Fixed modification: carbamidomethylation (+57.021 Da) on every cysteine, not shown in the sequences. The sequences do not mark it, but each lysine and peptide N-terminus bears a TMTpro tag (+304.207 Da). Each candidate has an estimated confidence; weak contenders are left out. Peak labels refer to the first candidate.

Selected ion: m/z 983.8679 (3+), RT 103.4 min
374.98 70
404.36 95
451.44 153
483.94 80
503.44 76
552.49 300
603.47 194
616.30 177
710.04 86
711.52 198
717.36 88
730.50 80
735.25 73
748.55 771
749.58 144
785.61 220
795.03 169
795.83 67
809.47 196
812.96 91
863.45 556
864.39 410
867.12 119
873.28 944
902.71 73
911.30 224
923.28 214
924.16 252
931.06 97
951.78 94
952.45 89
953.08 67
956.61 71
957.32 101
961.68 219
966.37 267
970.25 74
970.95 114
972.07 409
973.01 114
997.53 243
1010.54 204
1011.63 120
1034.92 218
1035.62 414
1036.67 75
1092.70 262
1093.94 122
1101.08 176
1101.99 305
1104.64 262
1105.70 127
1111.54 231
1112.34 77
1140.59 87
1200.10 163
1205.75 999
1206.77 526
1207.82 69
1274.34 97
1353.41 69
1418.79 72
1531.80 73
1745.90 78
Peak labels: 1205.75 b8+, 873.28 y13++, 748.55 y4+, 863.45 y5+, 1206.77 b8+ M+1, 1101.99 b17++, 552.49 y2+, 1104.64 b7+, 1092.70 b17-H2O++, 1111.54 y7+, 961.68 b15-H2O++, 923.28 y14++, 1010.54 y6+, 603.47 b8++, 616.30 b3+, 795.03 b12++, 1200.10 b19++, 451.44 y1+, 749.58 y4+ M+1, 1105.70 b7+ M+1, 1011.63 y6+ M+1, 970.95 b15++ or y15-H2O++, 404.36 b1+, 710.04 y10++, 730.50 b4+, 1112.34 y7+ M+1, 503.44 b2+, 1531.80 b11+, 1418.79 y10+, 374.98 y4++
ID: VVLNM(ox)NLTPTQGSYTFDPVTK
Probability: 99%
Competing matches: none close
Mods: oxidation on M5; Calculated monoisotopic mass: 2948.5814 Da; Precursor error: +0.1 ppm; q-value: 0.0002; Protein: AP-3 complex subunit mu-1 (AP3M1, Q9Y2T2); Protein positions: 317-337; Observed mass: 2948.582 Da

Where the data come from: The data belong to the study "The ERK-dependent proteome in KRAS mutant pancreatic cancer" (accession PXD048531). The biological material was derived from Homo sapiens. Conditions of this sample: material: cultured cells; health: pancreatic ductal adenocarcinoma (KRAS mutant); extract: total peptides (global proteome); multiplexed conditions: SCH772984 1 uM vs vehicle (DMSO), 1 h and 24 h; fraction: 16. Peptides were generated by digestion with trypsin. Spectra from Orbitrap Fusion Lumos, fragmentation method CID. MS2 resolution: low (0.5 m/z tolerance).